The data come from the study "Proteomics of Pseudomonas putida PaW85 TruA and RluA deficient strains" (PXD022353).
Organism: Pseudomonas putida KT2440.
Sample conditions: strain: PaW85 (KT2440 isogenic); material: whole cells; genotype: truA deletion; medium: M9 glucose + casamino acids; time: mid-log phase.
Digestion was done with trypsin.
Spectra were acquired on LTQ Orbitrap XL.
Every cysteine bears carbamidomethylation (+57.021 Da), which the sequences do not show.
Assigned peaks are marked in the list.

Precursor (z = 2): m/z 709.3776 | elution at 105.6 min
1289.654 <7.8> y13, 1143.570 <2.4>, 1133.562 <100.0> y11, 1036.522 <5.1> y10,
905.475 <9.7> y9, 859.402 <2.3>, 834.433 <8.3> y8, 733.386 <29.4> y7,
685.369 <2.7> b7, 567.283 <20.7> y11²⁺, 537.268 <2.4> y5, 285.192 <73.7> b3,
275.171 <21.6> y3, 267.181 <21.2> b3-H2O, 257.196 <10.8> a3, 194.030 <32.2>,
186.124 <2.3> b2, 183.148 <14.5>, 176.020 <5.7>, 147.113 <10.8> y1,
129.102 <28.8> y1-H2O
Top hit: KGVPMATPVFDGAK
Match probability: 0.99
Next best: none
Calculated monoisotopic mass: 1416.7435 Da; Precursor error: -2.0 ppm; Bond coverage: 10 of 13; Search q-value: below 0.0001; Taxon: Pseudomonas putida